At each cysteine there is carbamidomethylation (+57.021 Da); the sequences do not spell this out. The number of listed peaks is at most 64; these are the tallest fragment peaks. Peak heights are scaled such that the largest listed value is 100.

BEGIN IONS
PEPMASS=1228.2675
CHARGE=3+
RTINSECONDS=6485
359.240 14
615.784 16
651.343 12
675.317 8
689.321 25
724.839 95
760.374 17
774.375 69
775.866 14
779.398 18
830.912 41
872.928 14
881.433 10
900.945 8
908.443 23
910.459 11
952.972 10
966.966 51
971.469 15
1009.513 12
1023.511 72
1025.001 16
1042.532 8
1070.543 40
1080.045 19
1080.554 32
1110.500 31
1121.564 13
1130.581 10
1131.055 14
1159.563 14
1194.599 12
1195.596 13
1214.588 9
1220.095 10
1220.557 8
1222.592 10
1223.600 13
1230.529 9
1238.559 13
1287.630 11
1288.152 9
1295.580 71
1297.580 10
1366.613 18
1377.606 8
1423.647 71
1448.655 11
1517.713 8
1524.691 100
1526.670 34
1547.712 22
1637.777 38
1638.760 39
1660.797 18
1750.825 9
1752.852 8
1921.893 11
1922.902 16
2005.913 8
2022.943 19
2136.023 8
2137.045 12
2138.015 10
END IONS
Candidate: RYGIEQSHVCFAVITGNLITGAGQSDEGAYEAIR, very strong, 99%
Modifications: only the fixed ones; Formula: C159H248N46O53S; Matched intensity: 79%; Backbone bonds with an ion: 20 of 33; Protein: Uncharacterized protein (BATR1942_03655, A0ABM5LV06); Species: Bacillus atrophaeus; Observed mass: 3681.781 Da
Annotation: 1524.69 (y_15), 724.84 (b_12++), 1023.51 (b_18++), 1423.65 (y_14), 1295.58 (y_12), 774.38 (b_13++), 966.97 (b_17++), 830.91 (b_14++), 1070.54 (b_9), 1637.78 (y_16), 1080.55 (b_19++ 13C), 1110.50 (y_10), 689.32 (b_11++), 908.44 (y_8), 1547.71 (b_13), 1080.05 (b_19++), 2022.94 (y_20), 1660.80 (b_14), 779.40 (y_7), 1366.61 (y_13), 615.78 (b_10++), 1922.90 (y_19 13C), 971.47 (b_8), 359.24 (y_3), 872.93 (b_15-NH3++), 1238.56 (y_11), 1121.56 (b_20-H2O++), 1194.60 (b_22++), 651.34 (y_5), 1448.66 (b_12), 1921.89 (y_19), 881.43 (b_15++), 1222.59 (precursor-NH3+++), 1130.58 (b_20++), 1750.83 (y_17), 1214.59 (b_23-NH3++), 2005.91 (y_20-NH3), 1042.53 (a_9), 1377.61 (b_11), 1220.56 (y_11-H2O), 2136.02 (y_21), 900.95 (b_16-H2O++)

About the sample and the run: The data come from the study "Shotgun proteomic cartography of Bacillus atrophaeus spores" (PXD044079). The sample was taken from Bacillus atrophaeus ATCC 9372. The protease here was trypsin. MS used: Q Exactive HF.